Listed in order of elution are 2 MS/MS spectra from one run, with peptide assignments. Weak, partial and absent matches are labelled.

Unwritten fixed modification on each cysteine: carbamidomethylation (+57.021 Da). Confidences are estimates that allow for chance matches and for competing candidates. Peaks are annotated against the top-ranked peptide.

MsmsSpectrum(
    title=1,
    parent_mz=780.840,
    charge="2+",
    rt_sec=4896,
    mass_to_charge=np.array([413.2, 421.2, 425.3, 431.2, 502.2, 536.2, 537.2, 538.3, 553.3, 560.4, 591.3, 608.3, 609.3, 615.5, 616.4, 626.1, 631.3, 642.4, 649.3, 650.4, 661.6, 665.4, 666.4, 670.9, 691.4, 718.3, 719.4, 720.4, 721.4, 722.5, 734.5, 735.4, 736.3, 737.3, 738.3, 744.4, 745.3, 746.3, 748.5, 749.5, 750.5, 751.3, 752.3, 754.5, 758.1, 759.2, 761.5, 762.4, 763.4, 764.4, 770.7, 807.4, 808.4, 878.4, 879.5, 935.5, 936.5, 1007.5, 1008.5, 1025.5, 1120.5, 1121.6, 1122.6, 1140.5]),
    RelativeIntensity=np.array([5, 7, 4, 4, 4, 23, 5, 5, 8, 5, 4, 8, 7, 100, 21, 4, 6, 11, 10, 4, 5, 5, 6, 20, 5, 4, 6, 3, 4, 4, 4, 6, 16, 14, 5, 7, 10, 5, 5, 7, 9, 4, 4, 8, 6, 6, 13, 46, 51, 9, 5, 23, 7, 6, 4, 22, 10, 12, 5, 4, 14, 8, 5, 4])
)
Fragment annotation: 807.4 y_7 | 536.2 y_4 | 935.5 y_9 | 670.9 y_13++ | 736.3 b_8-H2O | 1120.5 y_11 | 1007.5 b_11-H2O | 642.4 y_12++ | 649.3 y_5 | 936.5 y_9 M+1 | 750.5 y_6 | 754.5 b_8 | 1121.6 y_11 M+1 | 608.3 b_6-H2O | 421.2 y_3 | 808.4 y_7 M+1 | 631.3 y_5-H2O | 878.4 y_8 | 665.4 b_7-H2O | 537.2 y_4 M+1 | 413.2 a_4 | 879.5 y_8 M+1 | 751.3 y_6 M+1 | 1140.5 b_12 | 1025.5 b_11 | 650.4 y_5 M+1
Ranking:
1. GYGYGQGAGTLN(+0.98)MDR, 99%
Molecular formula: C65H97N19O24S
Intensity explained: 38%
Backbone bonds with an ion: 10 of 14
Precursor neutral mass: 1559.665 Da
Order not fixed by the main ion series: G1-Y2, G5-Q6, M13-R15

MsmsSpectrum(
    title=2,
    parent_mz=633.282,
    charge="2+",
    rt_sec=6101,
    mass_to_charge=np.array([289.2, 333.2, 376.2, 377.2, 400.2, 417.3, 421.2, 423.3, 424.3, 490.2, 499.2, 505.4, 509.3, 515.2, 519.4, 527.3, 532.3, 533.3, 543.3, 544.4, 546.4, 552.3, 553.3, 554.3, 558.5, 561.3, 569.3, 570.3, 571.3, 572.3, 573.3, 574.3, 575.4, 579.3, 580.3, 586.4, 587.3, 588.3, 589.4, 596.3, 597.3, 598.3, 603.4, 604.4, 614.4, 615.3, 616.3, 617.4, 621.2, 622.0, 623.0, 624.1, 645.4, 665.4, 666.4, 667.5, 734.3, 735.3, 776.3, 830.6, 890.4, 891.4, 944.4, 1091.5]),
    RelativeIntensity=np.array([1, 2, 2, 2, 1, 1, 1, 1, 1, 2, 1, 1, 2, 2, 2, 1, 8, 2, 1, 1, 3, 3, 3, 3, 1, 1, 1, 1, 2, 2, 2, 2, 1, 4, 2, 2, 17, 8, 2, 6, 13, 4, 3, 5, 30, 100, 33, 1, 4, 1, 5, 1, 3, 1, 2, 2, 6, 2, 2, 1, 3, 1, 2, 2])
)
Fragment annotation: 532.3 y_4 | 734.3 b_6 | 621.2 b_5 | 645.4 y_5 | 603.4 b_5-H2O | 890.4 y_7 | 519.4 y_8++ | 490.2 b_4 | 533.3 y_4 M+1 | 376.2 b_3 | 735.3 b_6 M+1 | 891.4 y_7 M+1 | 622.0 b_5 M+1
Ranking:
1. (+27.99)-EAFNMIDQNR, 40%
2. other, 60%
Precursor neutral mass: 1264.549 Da

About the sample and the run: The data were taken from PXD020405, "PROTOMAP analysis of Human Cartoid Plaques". The analysed material came from Homo sapiens. Recorded for this sample: material: carotid atherosclerotic plaque tissue; clinical group: carotid atherosclerosis; method: SDS-PAGE in-gel tryptic digest, label-free LC-MS/MS; fraction: gel band 22. enzyme=trypsin. Method used for fragmentation: CID. Fragments were measured at unit resolution, so match them within 0.5 m/z.